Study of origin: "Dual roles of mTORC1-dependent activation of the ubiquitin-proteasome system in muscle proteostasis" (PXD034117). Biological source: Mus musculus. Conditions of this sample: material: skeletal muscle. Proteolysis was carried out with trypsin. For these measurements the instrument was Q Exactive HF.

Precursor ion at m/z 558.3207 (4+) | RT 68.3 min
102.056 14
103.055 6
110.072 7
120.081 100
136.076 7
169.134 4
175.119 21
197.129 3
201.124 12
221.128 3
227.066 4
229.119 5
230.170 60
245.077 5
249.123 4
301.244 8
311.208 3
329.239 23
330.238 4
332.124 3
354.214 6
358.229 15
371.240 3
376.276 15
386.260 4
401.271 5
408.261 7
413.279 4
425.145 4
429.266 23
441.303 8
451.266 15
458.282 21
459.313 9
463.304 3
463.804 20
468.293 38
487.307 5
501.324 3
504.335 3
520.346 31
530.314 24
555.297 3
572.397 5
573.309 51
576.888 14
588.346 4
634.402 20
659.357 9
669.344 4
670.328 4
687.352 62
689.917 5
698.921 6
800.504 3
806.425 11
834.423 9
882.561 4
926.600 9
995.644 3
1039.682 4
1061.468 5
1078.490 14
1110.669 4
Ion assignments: y(1)+ = 175.12, y(3)+ = 371.24, y(4)+ = 468.29, y(5)++ = 413.28, y(6)+ = 926.60, y(6)++ = 463.80, y(7)+ = 1039.68, y(7)++ = 520.35, y(8)++ = 576.89, y(9)++ = 634.40, y(10)++ = 698.92, b(1)+ = 329.24, b(2)+ = 458.28, b(3)+ = 573.31, b(4)+ = 687.35, b(5)+ = 834.42, b(7)+ = 1078.49, y(3)-NH3+ = 354.21, y(4)-NH3+ = 451.27, y(10)-H2O++ = 689.92, b(3)-H2O+ = 555.30, b(4)-H2O+ = 669.34, b(4)-NH3+ = 670.33, b(7)-NH3+ = 1061.47, a(1)+ = 301.24, a(4)+ = 659.36, a(5)+ = 806.43, internal PV-CO = 169.13, internal PV = 197.13, internal DI-CO = 201.12, internal ED-H2O = 227.07, internal DI = 229.12, internal ED = 245.08, internal TK[+229.1629]-H2O = 441.30, internal TK[+229.1629] = 459.31, internal ITK[+229.1629] = 572.40, immonium E = 102.06, immonium F = 120.08, intact tag = 230.17
Proposed sequence: [+229.1629]-VEDNFEDIITK[+229.1629]PPVR
Match confidence: 0.99
PTMs: a TMT 6/10/11-plex tag on the N-terminus and a TMT 6/10/11-plex tag on K11
Monoisotopic mass: 2229.2411 Da
Mass error: +5.6 ppm
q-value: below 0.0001
From protein: Cytoplasmic dynein 1 light intermediate chain 1 (Dync1li1, Q8R1Q8)
Location: 345-359
Organism: Mus musculus
Observed mass: 2229.254 Da
Order not shown by the fragments: P13-V14